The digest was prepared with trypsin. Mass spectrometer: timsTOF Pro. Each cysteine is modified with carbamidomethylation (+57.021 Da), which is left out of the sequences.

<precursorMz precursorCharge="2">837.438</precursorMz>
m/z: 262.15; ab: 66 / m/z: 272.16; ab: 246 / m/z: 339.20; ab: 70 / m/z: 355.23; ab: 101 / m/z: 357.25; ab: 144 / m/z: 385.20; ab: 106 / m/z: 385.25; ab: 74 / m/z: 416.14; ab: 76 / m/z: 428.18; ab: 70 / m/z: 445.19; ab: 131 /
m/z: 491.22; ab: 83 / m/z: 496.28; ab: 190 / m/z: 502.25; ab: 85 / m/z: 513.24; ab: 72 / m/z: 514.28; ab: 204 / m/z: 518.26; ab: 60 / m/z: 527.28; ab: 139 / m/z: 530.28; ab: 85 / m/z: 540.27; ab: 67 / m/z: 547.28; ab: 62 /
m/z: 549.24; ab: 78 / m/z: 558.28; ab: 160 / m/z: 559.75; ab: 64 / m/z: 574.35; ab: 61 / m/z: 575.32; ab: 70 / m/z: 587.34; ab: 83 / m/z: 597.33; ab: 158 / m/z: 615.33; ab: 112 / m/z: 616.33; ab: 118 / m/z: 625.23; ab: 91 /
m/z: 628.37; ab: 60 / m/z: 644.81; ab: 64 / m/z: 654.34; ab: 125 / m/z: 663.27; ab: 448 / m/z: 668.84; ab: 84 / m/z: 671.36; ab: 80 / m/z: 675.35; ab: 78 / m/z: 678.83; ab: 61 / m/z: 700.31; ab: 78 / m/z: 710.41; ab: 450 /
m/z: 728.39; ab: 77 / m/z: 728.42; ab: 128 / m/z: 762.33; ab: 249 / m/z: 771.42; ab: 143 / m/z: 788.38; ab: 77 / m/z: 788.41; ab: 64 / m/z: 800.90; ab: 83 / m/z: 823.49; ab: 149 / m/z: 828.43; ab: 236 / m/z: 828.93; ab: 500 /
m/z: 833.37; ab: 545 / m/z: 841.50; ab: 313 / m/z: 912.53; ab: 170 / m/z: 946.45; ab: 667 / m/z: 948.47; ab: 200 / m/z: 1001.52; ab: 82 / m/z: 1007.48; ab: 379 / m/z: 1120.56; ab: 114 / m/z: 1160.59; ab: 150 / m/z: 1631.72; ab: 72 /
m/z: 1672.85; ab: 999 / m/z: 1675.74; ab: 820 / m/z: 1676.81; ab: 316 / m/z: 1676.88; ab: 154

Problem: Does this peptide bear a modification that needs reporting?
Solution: The answer is no.

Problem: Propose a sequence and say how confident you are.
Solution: TLGIETIIAVDGNDSR
Probability: 99%

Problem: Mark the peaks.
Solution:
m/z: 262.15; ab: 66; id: y_2 / m/z: 272.16; ab: 246; id: b_3 / m/z: 339.20; ab: 70; id: none / m/z: 355.23; ab: 101; id: none / m/z: 357.25; ab: 144; id: a_4 / m/z: 385.20; ab: 106; id: none / m/z: 385.25; ab: 74; id: b_4 / m/z: 416.14; ab: 76; id: none / m/z: 428.18; ab: 70; id: none / m/z: 445.19; ab: 131; id: none /
m/z: 491.22; ab: 83; id: y_4 / m/z: 496.28; ab: 190; id: b_5-H2O / m/z: 502.25; ab: 85; id: none / m/z: 513.24; ab: 72; id: none / m/z: 514.28; ab: 204; id: b_5 / m/z: 518.26; ab: 60; id: none / m/z: 527.28; ab: 139; id: none / m/z: 530.28; ab: 85; id: y_10++ / m/z: 540.27; ab: 67; id: none / m/z: 547.28; ab: 62; id: none /
m/z: 549.24; ab: 78; id: none / m/z: 558.28; ab: 160; id: none / m/z: 559.75; ab: 64; id: none / m/z: 574.35; ab: 61; id: none / m/z: 575.32; ab: 70; id: none / m/z: 587.34; ab: 83; id: a_6 / m/z: 597.33; ab: 158; id: b_6-H2O / m/z: 615.33; ab: 112; id: b_6 / m/z: 616.33; ab: 118; id: none / m/z: 625.23; ab: 91; id: none /
m/z: 628.37; ab: 60; id: none / m/z: 644.81; ab: 64; id: none / m/z: 654.34; ab: 125; id: none / m/z: 663.27; ab: 448; id: y_6 / m/z: 668.84; ab: 84; id: none / m/z: 671.36; ab: 80; id: none / m/z: 675.35; ab: 78; id: none / m/z: 678.83; ab: 61; id: none / m/z: 700.31; ab: 78; id: none / m/z: 710.41; ab: 450; id: b_7-H2O /
m/z: 728.39; ab: 77; id: none / m/z: 728.42; ab: 128; id: b_7 / m/z: 762.33; ab: 249; id: y_7 / m/z: 771.42; ab: 143; id: none / m/z: 788.38; ab: 77; id: none / m/z: 788.41; ab: 64; id: none / m/z: 800.90; ab: 83; id: none / m/z: 823.49; ab: 149; id: b_8-H2O / m/z: 828.43; ab: 236; id: parent-H2O++ / m/z: 828.93; ab: 500; id: parent-NH3++ /
m/z: 833.37; ab: 545; id: y_8 / m/z: 841.50; ab: 313; id: b_8 / m/z: 912.53; ab: 170; id: b_9 / m/z: 946.45; ab: 667; id: y_9 / m/z: 948.47; ab: 200; id: none / m/z: 1001.52; ab: 82; id: none / m/z: 1007.48; ab: 379; id: none / m/z: 1120.56; ab: 114; id: none / m/z: 1160.59; ab: 150; id: y_11 / m/z: 1631.72; ab: 72; id: none /
m/z: 1672.85; ab: 999; id: none / m/z: 1675.74; ab: 820; id: none / m/z: 1676.81; ab: 316; id: none / m/z: 1676.88; ab: 154; id: none